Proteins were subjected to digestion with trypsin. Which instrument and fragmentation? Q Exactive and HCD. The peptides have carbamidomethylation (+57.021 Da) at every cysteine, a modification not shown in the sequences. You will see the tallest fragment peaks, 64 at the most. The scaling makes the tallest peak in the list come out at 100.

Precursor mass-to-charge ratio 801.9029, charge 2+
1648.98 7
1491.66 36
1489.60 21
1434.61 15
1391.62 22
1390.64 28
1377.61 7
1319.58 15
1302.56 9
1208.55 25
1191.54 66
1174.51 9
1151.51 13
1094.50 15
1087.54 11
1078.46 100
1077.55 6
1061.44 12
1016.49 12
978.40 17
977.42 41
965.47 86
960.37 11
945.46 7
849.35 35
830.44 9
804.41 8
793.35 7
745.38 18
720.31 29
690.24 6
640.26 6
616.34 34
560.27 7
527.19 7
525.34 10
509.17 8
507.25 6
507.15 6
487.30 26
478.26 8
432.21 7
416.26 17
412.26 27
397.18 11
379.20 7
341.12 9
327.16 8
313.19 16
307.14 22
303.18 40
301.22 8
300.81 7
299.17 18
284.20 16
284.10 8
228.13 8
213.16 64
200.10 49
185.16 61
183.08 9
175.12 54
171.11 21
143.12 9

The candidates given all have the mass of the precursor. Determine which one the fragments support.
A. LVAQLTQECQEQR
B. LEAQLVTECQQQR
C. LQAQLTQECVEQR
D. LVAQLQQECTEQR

Option A: LVAQLTQECQEQR. Per candidate, the matched b and y ions number 15 for A, 2 for B, 4 for C and 11 for D.

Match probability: 0.99
Assigned peaks: {"y8": 1078.46, "y9": 1191.54, "b2": 213.16, "a2": 185.16, "y1": 175.12, "internal-AQ": 200.10, "y7": 977.42, "y2": 303.18, "y6": 849.35, "y5": 720.31, "y11": 1390.64, "b4": 412.26, "internal-VA": 171.11, "internal-VAQ": 299.17, "internal-AQL": 313.19, "b3": 284.20, "y10": 1319.58, "y8-NH3": 1061.44, "y7-NH3": 960.37, "b5": 525.34, "y9-NH3": 1174.51, "y10-NH3": 1302.56, "internal-VA-CO": 143.12, "y3": 432.21, "y4": 560.27}